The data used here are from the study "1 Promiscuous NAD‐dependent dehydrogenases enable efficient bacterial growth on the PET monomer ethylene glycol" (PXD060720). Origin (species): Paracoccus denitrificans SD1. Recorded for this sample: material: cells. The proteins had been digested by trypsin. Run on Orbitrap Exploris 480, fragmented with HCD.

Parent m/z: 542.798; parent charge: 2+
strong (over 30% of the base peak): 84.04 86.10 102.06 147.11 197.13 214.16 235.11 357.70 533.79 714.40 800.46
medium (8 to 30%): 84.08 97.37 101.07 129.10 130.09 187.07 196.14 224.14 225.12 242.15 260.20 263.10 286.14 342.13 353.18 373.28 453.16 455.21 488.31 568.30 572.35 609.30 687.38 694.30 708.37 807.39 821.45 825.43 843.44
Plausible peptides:
1) QLEPEDLLK | near certain, 99%
Explained intensity: 70%
Cleavages seen: 6 of 8
From protein: ATP-dependent Clp protease ATP-binding subunit ClpX (clpX, A1B1H7)
Protein positions: 285-293
Precursor neutral mass: 1083.581 Da
Order not fixed by the main ion series: Q1-L2, P4-E5
Annotated peaks: 147.11 = y1 +K | 260.20 = y2 +L | 373.28 = y3 +L | 488.31 = y4 +D | 714.40 = y6 +PE | 357.70 = y6^2+ | 843.44 = y7 +E | 242.15 = b2 +QL | 129.10 = y1-H2O | 130.09 = y1-NH3 | 825.43 = y7-H2O | 224.14 = b2-H2O | 225.12 = b2-NH3 | 353.18 = b3-H2O | 694.30 = b6-H2O | 807.39 = b7-H2O | 101.07 = a1 | 214.16 = a2 | 533.79 = prec-H2O^2+ | 342.13 = internal PED | 455.21 = internal PEDL | 568.30 = internal PEDLL | 84.04 = E-H2O immonium | 84.08 = K-NH3 immonium | 86.10 = L/I immonium | 102.06 = E immonium
Probable co-eluting peptide: DAVLDAAAALR, charge 2, m/z 543.30; its peaks: 187.07 = b2 | 286.14 = b3 | 572.35 = y6 | 687.38 = y7 | 800.46 = y8